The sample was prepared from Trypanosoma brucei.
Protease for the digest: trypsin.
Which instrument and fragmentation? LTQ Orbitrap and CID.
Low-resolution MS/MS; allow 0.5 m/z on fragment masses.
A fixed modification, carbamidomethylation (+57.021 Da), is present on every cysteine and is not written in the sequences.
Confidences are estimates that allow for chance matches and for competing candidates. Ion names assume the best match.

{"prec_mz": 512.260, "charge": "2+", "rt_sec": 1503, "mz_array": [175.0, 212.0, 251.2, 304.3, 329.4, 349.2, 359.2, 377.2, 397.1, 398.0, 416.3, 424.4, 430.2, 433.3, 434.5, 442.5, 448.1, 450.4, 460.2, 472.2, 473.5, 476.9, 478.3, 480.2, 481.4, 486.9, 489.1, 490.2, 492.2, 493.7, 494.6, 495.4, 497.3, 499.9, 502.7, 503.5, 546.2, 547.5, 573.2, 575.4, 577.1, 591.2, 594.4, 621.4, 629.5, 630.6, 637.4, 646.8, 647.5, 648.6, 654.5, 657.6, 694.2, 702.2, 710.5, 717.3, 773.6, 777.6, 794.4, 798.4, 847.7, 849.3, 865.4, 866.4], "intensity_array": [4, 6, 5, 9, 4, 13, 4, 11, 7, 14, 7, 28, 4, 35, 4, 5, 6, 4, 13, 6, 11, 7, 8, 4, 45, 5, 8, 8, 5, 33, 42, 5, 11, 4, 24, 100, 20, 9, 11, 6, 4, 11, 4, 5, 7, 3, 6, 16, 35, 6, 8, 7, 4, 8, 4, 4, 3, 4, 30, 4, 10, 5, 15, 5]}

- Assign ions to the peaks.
  175.0 y1, 212.0 b3-H2O, 304.3 y2, 349.2 a4, 359.2 b4-H2O, 377.2 b4, 398.0 y6^2, 424.4 y7-H2O^2, 433.3 y3, 460.2 b5-H2O, 478.3 b5, 503.5 precursor-H2O^2, 546.2 y4, 573.2 b6-H2O, 591.2 b6, 647.5 y5, 648.6 y5 isotope, 702.2 b7-H2O, 794.4 y6, 849.3 b8, 865.4 y7, 866.4 y7 isotope

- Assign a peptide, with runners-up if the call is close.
  GTAFTIEER
Conf.: 0.99